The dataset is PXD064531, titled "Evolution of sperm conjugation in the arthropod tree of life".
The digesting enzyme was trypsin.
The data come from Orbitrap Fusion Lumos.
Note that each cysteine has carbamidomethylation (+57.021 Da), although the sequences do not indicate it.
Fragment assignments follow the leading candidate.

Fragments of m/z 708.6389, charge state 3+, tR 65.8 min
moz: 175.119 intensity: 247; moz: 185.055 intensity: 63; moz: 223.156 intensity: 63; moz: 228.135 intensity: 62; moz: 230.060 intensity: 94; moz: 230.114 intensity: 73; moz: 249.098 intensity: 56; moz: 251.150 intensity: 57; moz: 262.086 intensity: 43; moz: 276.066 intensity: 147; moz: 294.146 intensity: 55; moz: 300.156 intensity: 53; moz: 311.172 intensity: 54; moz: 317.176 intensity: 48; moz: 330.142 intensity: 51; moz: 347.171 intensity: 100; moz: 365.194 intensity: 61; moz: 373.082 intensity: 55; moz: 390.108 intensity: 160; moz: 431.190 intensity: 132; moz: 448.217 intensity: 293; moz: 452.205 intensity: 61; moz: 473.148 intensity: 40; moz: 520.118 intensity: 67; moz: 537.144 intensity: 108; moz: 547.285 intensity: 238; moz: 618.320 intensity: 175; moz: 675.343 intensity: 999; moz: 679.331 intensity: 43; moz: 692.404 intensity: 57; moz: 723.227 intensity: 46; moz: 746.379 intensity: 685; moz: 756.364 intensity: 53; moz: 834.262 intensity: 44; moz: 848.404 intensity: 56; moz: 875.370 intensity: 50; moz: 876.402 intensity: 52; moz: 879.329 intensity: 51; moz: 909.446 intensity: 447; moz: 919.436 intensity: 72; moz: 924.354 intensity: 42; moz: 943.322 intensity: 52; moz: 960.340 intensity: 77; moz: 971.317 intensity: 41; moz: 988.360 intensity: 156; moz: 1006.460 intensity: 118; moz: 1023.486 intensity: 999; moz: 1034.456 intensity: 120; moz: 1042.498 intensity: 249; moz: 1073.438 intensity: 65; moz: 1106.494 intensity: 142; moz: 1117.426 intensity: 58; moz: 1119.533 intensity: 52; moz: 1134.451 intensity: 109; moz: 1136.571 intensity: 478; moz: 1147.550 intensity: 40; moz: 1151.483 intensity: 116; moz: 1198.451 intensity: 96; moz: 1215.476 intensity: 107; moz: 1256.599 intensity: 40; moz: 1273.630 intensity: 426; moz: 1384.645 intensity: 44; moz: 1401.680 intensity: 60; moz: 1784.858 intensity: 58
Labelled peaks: 175.119 = y1; 223.156 = internal-HI-CO; 228.135 = internal-IN; 251.150 = internal-HI; 262.086 = internal-NM(ox); 276.066 = b2; 330.142 = y3-NH3; 347.171 = y3; 365.194 = internal-HIN; 373.082 = b3-NH3; 390.108 = b3; 431.190 = y4-NH3; 448.217 = y4; 452.205 = internal-WQH; 473.148 = b4-CH4SO; 520.118 = b4-NH3; 537.144 = b4; 547.285 = y5; 618.320 = y6; 675.343 = y7; 723.227 = b5; 746.379 = y8; 834.262 = b6-NH3; 909.446 = y9; 971.317 = b7-NH3; 1006.460 = y10-NH3; 1023.486 = y10; 1136.571 = y11; 1198.451 = b9-NH3; 1215.476 = b9; 1256.599 = y12-NH3; 1273.630 = y12; 1401.680 = y13; 1784.858 = y16-CH4SO
Best hit: CDNM(ox)WQHINYAGAVTGDR
Est. probability: 0.99
Formula: C88H130N28O30S2; Calculated mass: 2122.8949 Da; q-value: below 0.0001